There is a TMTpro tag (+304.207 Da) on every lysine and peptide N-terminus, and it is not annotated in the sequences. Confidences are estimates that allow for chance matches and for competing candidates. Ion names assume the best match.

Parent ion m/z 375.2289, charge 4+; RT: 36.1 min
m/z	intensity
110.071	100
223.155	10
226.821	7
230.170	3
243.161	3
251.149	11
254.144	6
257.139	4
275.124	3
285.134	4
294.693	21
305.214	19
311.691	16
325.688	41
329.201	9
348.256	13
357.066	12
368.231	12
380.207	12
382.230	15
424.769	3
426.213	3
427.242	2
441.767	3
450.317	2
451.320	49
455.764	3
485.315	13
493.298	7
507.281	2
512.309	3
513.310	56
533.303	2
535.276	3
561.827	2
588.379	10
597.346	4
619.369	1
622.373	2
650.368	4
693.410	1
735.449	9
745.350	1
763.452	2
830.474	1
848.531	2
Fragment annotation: {"y1 +K": 451.320, "y2 +H": 588.379, "y2^2": 294.693, "y3 +F": 735.449, "y3^2": 368.231, "y4 +L": 848.531, "y4^2": 424.769, "y5^2 +H": 493.298, "y5^3": 329.201, "y6^2 +H": 561.827, "b2 +AH": 513.310, "b3 +H": 650.368, "b3^2": 325.688, "b4 +L": 763.452, "b4^2": 382.230, "b5^2 +F": 455.764, "a1": 348.256, "a2": 485.315, "a3": 622.373, "int HL-28": 223.155, "int HL": 251.149, "int FH-28": 257.139, "int HH": 275.124, "int FH": 285.134, "int HHLF": 535.276, "H immonium": 110.071, "intact tag": 305.214}
Suggested sequence: AHHLFHK - firm, 99%
Modifications: only the fixed ones
Elemental formula: C58[13C]14H110N16[15N]4O14
Explained intensity: 84%
Bond coverage: 6 of 6
Precursor neutral mass: 1496.886 Da

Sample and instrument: The peptides come from proteins digested with trypsin. The mass spectrometer was Orbitrap Fusion Lumos.